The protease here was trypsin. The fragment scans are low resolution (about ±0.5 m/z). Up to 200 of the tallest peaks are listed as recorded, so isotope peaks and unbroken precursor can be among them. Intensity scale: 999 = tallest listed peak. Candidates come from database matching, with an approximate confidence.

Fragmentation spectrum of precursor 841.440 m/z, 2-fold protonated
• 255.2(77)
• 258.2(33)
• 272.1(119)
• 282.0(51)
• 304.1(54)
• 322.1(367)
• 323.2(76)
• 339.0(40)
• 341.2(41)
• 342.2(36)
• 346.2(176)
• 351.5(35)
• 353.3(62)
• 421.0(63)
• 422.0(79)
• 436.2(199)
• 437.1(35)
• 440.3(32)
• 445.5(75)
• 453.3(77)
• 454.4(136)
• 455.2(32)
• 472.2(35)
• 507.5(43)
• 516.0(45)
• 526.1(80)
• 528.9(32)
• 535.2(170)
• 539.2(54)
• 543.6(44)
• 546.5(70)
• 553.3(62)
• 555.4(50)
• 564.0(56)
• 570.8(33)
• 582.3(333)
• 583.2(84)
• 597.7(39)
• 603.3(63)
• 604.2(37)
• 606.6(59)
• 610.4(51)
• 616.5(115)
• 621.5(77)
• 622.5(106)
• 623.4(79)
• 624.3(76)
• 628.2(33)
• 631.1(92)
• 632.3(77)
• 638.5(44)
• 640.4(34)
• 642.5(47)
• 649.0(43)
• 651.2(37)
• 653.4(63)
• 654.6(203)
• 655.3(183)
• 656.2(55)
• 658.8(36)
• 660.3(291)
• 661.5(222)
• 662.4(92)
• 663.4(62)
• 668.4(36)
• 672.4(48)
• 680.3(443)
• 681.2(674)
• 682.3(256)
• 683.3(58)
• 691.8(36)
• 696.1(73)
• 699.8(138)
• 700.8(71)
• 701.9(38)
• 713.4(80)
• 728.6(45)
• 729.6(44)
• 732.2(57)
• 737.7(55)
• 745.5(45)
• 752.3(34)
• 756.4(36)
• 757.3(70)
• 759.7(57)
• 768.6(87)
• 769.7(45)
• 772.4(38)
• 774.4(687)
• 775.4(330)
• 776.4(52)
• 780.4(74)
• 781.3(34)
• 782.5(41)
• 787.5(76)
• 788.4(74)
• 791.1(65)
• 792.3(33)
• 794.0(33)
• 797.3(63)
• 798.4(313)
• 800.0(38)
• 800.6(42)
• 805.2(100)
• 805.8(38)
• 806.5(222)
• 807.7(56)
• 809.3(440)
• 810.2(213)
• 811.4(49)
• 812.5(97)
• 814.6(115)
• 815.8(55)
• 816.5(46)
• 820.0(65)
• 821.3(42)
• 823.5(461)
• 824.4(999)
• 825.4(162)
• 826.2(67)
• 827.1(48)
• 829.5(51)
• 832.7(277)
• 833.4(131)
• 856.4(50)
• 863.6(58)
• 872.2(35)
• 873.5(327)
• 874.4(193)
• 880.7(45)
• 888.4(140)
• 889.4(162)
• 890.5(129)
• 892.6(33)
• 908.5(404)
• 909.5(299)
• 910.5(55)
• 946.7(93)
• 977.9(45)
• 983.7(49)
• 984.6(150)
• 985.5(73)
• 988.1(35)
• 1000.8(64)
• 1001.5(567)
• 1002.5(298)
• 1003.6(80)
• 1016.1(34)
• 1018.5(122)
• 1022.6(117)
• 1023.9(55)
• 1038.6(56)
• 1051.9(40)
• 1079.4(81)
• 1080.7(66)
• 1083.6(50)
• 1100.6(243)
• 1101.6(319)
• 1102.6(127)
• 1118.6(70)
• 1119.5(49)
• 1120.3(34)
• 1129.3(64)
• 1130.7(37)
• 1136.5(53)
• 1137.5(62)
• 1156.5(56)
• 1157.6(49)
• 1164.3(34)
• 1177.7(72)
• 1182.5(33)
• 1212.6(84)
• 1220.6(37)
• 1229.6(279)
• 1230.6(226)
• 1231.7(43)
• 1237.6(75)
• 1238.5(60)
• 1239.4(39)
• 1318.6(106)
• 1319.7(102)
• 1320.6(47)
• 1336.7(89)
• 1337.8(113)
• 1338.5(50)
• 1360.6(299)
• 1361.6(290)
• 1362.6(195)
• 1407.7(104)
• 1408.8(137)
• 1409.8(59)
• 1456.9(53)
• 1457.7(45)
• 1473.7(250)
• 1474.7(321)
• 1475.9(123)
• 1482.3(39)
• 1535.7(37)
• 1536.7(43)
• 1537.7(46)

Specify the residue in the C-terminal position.
Lysine (K).

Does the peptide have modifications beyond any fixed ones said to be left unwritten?
No modification to report.

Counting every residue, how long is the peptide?
Its length is 16 residues.

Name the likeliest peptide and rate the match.
AHLMEVQVNGGTVAQK
Chance of being right: 99%

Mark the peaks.
774.4: y8; 681.2: b6 or y13++; 1001.5: y10; 809.3: b7; 908.5: b8; 322.1: b3; 582.3: b5; 775.4: y8 13C; 873.5: y9; 909.5: b8 13C; 1360.6: y13; 1002.5: y10 13C; 660.3: y7; 1361.6: y13 13C; 1229.6: y12; 832.7: precursor-H2O++; 1473.7: y14; 1100.6: y11; 1230.6: y12 13C; 810.2: b7 13C; 874.4: y9 13C; 346.2: y3; 1022.6: b9; 1318.6: b13-H2O; 1407.7: b14; 1319.7: b13-H2O 13C; 1336.7: b13; 583.2: b5 13C; 1079.4: b10; 1237.6: b12; 757.3: y8-NH3; 603.3: y6; 653.4: a6; 1238.5: b12 13C; 304.1: b3-H2O; 1136.5: b11; 856.4: y9-NH3; 1083.6: y11-NH3; 1536.7: b15 13C; 1535.7: b15; 756.4: y8-H2O